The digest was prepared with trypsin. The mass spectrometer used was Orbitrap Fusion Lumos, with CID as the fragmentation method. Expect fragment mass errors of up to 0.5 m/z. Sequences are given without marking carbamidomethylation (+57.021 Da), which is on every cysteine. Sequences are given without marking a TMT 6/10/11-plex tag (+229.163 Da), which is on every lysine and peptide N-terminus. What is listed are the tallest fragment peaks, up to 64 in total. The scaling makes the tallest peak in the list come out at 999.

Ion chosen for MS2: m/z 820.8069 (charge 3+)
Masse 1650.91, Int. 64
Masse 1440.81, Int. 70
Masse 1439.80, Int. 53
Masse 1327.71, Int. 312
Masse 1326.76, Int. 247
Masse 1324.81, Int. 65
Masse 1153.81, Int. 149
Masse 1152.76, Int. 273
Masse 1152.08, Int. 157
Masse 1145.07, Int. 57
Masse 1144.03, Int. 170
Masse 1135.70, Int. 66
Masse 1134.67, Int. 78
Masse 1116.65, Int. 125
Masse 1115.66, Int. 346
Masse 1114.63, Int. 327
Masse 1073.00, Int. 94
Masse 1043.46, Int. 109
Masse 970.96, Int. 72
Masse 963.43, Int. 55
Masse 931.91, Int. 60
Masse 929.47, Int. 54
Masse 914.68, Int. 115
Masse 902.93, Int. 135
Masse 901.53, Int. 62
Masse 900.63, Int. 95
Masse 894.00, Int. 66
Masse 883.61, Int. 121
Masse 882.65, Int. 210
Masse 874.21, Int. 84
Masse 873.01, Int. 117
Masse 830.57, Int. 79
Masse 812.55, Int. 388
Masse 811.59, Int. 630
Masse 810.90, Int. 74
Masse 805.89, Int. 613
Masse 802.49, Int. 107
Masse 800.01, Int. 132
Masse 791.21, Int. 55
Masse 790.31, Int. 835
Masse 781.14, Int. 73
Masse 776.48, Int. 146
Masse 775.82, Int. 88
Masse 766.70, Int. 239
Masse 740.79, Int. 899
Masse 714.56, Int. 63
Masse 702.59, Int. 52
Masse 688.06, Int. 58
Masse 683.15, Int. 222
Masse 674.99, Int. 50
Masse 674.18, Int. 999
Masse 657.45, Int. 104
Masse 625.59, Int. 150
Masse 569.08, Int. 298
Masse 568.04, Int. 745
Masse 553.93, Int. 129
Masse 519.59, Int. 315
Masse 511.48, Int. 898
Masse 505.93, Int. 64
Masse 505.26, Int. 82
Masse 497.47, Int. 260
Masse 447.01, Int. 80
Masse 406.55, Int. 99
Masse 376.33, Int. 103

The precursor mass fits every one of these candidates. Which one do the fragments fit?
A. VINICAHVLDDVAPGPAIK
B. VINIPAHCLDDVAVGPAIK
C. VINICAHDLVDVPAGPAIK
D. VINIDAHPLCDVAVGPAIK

Option A: VINICAHVLDDVAPGPAIK. Count of matched b and y ions: 18 for A, 11 for B, 14 for C and 6 for D.

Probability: 0.99
What each peak is: y1 (376.33); y6(2+) (406.55); b7(2+) (519.59); b9(2+) (625.59); y4 (657.45); y17(3+) or b10-H2O(2+) (674.18); b10(2+) (683.15); y5 (714.56); b11(2+) (740.79); b12(2+) (790.31); y6 (811.59); y6 M+1 (812.55); y7 (882.65); y7 M+1 (883.61); b6 (900.63); b6 M+1 (901.53); b15(2+) (902.93); b18(2+) (1043.46); y11 (1324.81)